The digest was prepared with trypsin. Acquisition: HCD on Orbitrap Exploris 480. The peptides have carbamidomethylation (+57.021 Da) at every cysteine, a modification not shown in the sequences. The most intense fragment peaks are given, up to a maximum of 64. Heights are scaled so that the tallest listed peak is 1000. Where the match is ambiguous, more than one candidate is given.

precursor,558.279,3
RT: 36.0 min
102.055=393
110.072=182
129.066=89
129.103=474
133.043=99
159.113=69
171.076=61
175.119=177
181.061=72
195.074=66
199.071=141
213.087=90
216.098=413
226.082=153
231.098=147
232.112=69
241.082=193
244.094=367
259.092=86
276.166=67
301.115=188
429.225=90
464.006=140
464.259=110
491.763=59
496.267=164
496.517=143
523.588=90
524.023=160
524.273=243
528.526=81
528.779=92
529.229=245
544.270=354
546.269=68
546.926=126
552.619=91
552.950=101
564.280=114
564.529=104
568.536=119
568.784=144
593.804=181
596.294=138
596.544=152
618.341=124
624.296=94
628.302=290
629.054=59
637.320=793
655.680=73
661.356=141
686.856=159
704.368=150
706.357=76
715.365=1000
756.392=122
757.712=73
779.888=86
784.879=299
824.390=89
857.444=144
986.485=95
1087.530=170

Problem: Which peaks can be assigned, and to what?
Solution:
y1 +R 175.12
y4 +GCH 529.23
y5 +V 628.30
y6 +K 756.39
y7 +T 857.44
y7(2+) 429.23
y8 +E 986.49
y9 +T 1087.53
y9(2+) 544.27
y10(2+) +V 593.80
y11(2+) +S 637.32
y12(2+) +V 686.86
y13(2+) +G 715.37
y14(2+) +E 779.89
b2 +NE 244.09
b3 +G 301.12
y13-H2O(2+) 706.36
b2-H2O 226.08
b11-NH3(2+) 564.28
a2 216.10
internal-TE-H2O 213.09
internal-TE 231.10
E immonium 102.06
H immonium 110.07
C(cam) immonium 133.04

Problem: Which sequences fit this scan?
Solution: NEGVSVTETKVGCHR - highly likely

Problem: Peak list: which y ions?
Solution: y1, y4, y5, y6, y7, y8, y9, y10, y11, y12, y13 and y14.

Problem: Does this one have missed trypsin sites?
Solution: 1, on the C-terminal side of K10.

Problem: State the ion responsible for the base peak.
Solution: Identity of m/z 715.365: y13(2+) - the last 13 residues (GVSVTETKVGCHR), charge 2+.